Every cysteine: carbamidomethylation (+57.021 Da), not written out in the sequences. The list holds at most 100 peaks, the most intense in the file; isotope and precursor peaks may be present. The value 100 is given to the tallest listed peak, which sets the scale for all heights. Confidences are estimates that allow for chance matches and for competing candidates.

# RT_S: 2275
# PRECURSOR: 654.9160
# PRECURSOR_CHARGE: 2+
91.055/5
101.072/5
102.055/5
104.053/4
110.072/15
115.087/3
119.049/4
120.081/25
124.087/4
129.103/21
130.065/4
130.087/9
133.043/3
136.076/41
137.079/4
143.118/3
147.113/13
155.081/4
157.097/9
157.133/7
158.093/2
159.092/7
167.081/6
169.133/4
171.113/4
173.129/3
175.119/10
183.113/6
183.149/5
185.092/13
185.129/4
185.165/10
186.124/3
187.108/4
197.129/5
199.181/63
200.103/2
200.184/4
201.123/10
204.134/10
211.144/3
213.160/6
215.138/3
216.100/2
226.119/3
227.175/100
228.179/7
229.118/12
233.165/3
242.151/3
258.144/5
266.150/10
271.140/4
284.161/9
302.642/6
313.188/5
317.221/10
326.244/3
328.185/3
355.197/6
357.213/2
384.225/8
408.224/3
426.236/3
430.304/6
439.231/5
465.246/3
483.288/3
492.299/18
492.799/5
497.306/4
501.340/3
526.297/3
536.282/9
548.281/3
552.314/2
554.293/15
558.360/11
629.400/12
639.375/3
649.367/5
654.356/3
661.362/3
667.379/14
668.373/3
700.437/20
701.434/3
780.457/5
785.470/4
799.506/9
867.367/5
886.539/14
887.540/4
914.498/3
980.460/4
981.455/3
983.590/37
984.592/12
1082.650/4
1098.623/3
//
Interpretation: ILVPSVAAGAIIGK (99%)
Molecular formula: C61H109N15O16
Calculated monoisotopic mass: 1307.8177 Da
Error: -0.2 ppm
Intensity explained: 62%
Bond coverage: 12 of 13
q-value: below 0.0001
Protein match: RNA binding protein Nova 1 (EmuJ_000842600, A0A068Y7R3)
Residues: 57-70
Fragment ions:
147.113 → y1
204.134 → y2
317.221 → y3
430.304 → y4
501.340 → y5
558.360 → y6
629.400 → y7
700.437 → y8
799.506 → y9
886.539 → y10
983.590 → y11
492.299 → y11²⁺
1082.650 → y12
227.175 → b2
326.244 → b3
129.103 → y1-H2O
130.087 → y1-NH3
186.124 → y2-H2O
187.108 → y2-NH3
483.288 → y11-H2O²⁺
199.181 → a2
143.118 → internal VA-CO
157.097 → internal PS-CO
157.133 → internal AI-CO
167.081 → internal PS-H2O
169.133 → internal VP-CO
171.113 → internal VA
185.092 → internal PS
185.129 → internal AI
185.165 → internal LV-CO
197.129 → internal VP
200.103 → internal AAG
213.160 → internal LV
242.151 → internal VAA
258.144 → internal SVA
266.150 → internal VPS-H2O
271.140 → internal AAGA
284.161 → internal VPS
313.188 → internal AGAI
355.197 → internal PSVA
426.236 → internal PSVAA
200.184 → a2 iso1
228.179 → b2 iso1
492.799 → y11²⁺ iso1
701.434 → y8 iso1
887.540 → y10 iso1
984.592 → y11 iso1

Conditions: The analysed material came from Echinococcus multilocularis. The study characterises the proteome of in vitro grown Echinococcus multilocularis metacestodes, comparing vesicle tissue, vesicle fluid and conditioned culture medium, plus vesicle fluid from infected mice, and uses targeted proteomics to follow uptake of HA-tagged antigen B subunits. Conditions of this sample: material: metacestode vesicle tissue; method: nanoLC C18, Q Exactive, data-dependent label-free. For digestion, trypsin was used. Fragmentation by HCD.